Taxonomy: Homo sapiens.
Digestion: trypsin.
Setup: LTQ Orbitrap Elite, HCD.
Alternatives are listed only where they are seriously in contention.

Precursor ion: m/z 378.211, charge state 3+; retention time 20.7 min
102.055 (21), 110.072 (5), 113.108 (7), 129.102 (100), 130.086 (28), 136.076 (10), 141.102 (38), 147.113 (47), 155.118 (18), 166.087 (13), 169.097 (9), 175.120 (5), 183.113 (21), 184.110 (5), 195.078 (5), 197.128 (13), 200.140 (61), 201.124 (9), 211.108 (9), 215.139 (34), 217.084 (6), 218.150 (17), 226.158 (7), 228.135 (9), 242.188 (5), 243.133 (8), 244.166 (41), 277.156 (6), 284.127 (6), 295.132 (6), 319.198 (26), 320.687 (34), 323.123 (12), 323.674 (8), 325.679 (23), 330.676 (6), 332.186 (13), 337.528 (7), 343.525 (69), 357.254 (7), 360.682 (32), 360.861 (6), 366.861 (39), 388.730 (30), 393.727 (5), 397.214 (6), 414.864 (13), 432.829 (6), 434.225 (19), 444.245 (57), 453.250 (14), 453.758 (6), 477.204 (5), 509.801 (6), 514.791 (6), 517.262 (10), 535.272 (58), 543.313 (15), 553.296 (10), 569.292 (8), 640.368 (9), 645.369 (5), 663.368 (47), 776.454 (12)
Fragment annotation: 147.11 [y1 +K], 218.15 [y2 +A], 319.20 [y3 +T], 434.23 [y4 +D], 535.27 [y5 +T], 663.37 [y6 +K], 332.19 [y6++], 776.45 [y7 +I], 388.73 [y7++], 453.25 [y8++ +E], 228.14 [b2 +NL], 129.10 [y1-H2O], 130.09 [y1-NH3], 201.12 [y2-NH3], 517.26 [y5-H2O], 323.67 [y6-NH3++], 444.25 [y8-H2O++], 211.11 [b2-NH3], 200.14 [a2], 215.14 [LE-CO internal], 217.08 [TD internal], 242.19 [IK internal], 243.13 [LE internal], 102.06 [imm E]
Call: NLEIKTDTAK (confidence 0.99)
Modified residues: none | Chemical formula: C48H85N13O18 | Calculated monoisotopic mass: 1131.6136 Da | Protein match: Exosome complex exonuclease RRP44 (DIS3, Q9Y2L1) | Position in protein: 710-719 | Order not shown by the fragments: N1-L2